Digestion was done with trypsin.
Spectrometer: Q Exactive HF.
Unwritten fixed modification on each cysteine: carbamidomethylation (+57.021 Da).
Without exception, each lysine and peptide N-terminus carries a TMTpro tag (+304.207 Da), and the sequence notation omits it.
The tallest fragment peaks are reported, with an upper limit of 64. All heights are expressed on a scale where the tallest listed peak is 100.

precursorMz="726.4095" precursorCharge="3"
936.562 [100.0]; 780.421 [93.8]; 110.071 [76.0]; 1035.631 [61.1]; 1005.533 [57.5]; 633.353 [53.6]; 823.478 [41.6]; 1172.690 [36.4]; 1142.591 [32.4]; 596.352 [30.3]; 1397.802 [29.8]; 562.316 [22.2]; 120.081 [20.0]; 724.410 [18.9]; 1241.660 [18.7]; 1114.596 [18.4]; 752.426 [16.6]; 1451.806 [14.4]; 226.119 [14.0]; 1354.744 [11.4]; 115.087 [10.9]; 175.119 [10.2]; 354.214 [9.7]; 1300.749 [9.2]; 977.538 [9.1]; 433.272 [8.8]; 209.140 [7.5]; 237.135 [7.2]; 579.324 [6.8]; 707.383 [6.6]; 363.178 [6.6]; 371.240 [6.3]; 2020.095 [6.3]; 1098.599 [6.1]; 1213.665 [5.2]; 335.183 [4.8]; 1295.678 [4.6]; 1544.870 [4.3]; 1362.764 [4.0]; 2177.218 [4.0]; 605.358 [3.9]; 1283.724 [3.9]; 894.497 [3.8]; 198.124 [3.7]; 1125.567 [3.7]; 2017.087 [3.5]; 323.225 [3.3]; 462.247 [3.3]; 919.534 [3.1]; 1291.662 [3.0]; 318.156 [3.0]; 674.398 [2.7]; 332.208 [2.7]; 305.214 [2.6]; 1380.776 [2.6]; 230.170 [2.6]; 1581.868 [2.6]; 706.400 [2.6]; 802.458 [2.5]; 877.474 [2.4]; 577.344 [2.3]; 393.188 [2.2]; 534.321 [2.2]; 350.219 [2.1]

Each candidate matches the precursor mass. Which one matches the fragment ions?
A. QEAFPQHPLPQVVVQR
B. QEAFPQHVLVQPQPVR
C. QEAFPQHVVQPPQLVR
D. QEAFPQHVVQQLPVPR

Candidate B, QEAFPQHVLVQPQPVR.

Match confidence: 99%
Marked peaks: 936.562 [y8] | 780.421 [b4] | 110.071 [imm H] | 1035.631 [y9] | 1005.533 [b6] | 633.353 [b3] | 823.478 [y7] | 1172.690 [y10] | 1142.591 [b7] | 596.352 [y5] | 1397.802 [y12] | 562.316 [b2] | 120.081 [imm F] | 724.410 [y6] | 1241.660 [b8] | 1114.596 [a7] | 752.426 [a4] | 226.119 [int. PQ] | 1354.744 [b9] | 175.119 [y1] | 354.214 [y3-NH3] | 1300.749 [y11] | 977.538 [a6] | 433.272 [b1] | 209.140 [int. HV-CO] | 237.135 [int. HV] | 579.324 [y5-NH3] | 707.383 [y6-NH3] | 363.178 [int. PQH] | 371.240 [y3] | 1213.665 [a8] | 1544.870 [y13] | 2177.218 [precursor] | 605.358 [a3] | 1283.724 [y11-NH3] | 198.124 [int. PQ-CO] | 1125.567 [b7-NH3] | 462.247 [int. PQHV] | 919.534 [y8-NH3] | 674.398 [int. PQHVLV] | 305.214 [intact tag] | 1380.776 [y12-NH3] | 1581.868 [b11] | 877.474 [b5] | 534.321 [a2] | 350.219 [int. HVL]